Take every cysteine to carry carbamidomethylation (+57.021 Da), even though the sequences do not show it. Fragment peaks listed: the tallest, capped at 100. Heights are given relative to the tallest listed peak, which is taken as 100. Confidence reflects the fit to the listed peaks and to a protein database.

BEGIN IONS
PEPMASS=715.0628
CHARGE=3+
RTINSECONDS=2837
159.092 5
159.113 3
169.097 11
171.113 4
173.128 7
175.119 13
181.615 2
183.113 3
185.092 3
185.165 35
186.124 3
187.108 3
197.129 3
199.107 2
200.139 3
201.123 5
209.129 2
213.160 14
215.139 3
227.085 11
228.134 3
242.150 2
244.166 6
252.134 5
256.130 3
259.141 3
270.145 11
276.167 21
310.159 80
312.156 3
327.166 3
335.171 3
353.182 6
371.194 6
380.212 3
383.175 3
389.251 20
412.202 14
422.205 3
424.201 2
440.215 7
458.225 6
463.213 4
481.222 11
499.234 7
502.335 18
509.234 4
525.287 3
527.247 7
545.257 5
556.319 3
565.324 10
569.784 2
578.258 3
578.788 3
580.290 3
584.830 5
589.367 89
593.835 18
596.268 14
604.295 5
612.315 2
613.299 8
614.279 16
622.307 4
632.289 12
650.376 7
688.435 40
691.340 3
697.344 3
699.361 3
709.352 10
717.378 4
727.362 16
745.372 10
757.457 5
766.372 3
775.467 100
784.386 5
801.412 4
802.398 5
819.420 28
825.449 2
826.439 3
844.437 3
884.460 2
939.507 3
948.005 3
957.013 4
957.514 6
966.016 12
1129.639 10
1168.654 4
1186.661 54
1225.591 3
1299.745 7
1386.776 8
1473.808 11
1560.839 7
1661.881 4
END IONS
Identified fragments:
175.119 y1 +R
276.167 y2 +T
389.251 y3 +L
502.335 y4 +L
589.367 y5 +S
688.435 y6 +V
775.467 y7 +S
1129.639 y8 +K[Biotin]
565.324 y8++
1186.661 y9 +G
593.835 y9++
1299.745 y10 +I
650.376 y10++
1386.776 y11 +S
1473.808 y12 +S
1560.839 y13 +S
1661.881 y14 +T
966.016 y17++ +PAT
213.160 b2 +LV
844.437 b9
259.141 y2-NH3
186.124 y3-H2O++
757.457 y7-H2O
556.319 y8-H2O++
1168.654 y9-H2O
584.830 y9-H2O++
957.013 y17-H2O++
939.507 b10-H2O
185.165 a2
159.113 internal SV-CO
169.097 internal PA
171.113 internal IG
173.128 internal SI-CO
183.113 internal SI-H2O
187.108 internal SV
197.129 internal VP
201.123 internal SI
215.139 internal LT
252.134 internal PAT-H2O
270.145 internal PAT
371.194 internal PATT
412.202 internal GK[Biotin]
458.225 internal PATTS
481.222 internal GK[Biotin]S-H2O
499.234 internal GK[Biotin]S
525.287 internal IGK[Biotin]
545.257 internal PATTSS
612.315 internal SIGK[Biotin]
957.514 y17-H2O++ isotope
Sequence: LVPATTSSSIGK[Biotin]SVSLLTR
How sure: high
Competing matches: none in contention
Modifications: biotinylation on K12; Calculated monoisotopic mass: 2142.1718 Da; Cleavages seen: 15 of 18; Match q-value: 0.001; Precursor neutral mass: 2142.167 Da; Order taken from the database: L1-V2, P3-T5

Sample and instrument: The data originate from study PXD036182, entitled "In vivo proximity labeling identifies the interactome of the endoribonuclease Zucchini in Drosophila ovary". The analysed material came from Drosophila melanogaster. Ovaries lysed in SDS, acetone precipitated, urea denatured, reduced, alkylated, trypsin digested; biotinylated peptides enriched on streptavidin beads and eluted with acetonitrile/TFA; label-free LC-MS/MS on Orbitrap Eclipse. Conditions of this sample: material: ovary; genotype: transgenic Zucchini-TurboID; treatment: bait: Zucchini-TurboID; extract: streptavidin-enriched biotinylated peptides. The enzyme used for digestion was trypsin. Peptides were fragmented with HCD and the spectra were recorded on Orbitrap Eclipse.